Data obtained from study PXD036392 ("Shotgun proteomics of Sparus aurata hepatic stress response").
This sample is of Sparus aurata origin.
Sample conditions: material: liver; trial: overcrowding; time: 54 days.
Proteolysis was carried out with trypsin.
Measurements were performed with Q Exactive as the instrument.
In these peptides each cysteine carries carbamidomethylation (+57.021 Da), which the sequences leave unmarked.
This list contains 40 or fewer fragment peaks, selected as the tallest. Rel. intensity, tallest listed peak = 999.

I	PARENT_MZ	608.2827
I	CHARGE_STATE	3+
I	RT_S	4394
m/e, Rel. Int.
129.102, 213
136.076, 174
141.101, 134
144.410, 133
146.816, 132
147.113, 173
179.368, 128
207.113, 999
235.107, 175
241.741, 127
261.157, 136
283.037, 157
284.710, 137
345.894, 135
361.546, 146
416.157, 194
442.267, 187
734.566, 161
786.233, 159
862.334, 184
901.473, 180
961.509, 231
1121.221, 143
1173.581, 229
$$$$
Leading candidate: SFDYHPDPTFNQLNK
Assignment confidence: fairly confident
Could also be: none in contention
Mass error: -3.3 ppm | Explained intensity: 57% | Backbone bonds with an ion: 5 of 14 | Protein match: Plexin b2a, tandem duplicate 1 (PLXNB2, A0A671Y1Q8) | Residues: 1118-1132 | Observed mass: 1821.826 Da | Stretches of unproven order: S1-F2, D3-H5, P6-D7, P8-L13
Explained peaks:
- 147.113: y1
- 261.157: y2
- 961.509: y8
- 1173.581: y10
- 235.107: b2
- 862.334: b7
- 129.102: y1-H2O
- 207.113: a2
- 416.157: internal DYH
- 136.076: immonium Y